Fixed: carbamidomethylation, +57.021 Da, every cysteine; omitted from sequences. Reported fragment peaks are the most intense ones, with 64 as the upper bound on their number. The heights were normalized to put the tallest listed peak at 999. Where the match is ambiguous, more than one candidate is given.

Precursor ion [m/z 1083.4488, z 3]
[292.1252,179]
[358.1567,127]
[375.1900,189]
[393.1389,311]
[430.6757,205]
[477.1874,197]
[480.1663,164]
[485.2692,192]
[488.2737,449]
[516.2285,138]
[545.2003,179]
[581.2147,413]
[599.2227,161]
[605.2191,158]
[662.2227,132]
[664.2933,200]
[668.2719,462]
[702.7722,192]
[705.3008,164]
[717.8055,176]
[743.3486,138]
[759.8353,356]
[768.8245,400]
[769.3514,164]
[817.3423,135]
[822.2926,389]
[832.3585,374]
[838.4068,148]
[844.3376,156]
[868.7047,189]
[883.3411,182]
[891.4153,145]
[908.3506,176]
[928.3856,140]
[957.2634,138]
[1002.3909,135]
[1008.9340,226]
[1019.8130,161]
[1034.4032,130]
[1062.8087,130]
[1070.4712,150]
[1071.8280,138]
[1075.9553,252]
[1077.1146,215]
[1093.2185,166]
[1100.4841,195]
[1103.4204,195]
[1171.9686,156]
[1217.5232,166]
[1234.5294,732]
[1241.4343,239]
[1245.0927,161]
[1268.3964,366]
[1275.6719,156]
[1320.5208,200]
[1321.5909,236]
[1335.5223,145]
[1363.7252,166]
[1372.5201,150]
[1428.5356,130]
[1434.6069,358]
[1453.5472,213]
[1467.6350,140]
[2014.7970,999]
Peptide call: VYDYYQTSDEAVTDYNSPCAESDSINEL
Reliability: 60%
Observed mass: 3247.325 Da
Interpreted peaks:
ion	m/z
y3	375.1900
y4	488.2737
y11	1234.5294
b6	832.3585
b11	1335.5223
b12	1434.6069
b17	2014.7970
y3-NH3	358.1567
y11-NH3	1217.5232
internal-DYN	393.1389
internal-PCAES	545.2003

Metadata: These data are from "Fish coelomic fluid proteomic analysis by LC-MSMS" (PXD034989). Digestion protease: trypsin. The mass spectrometer was timsTOF Pro.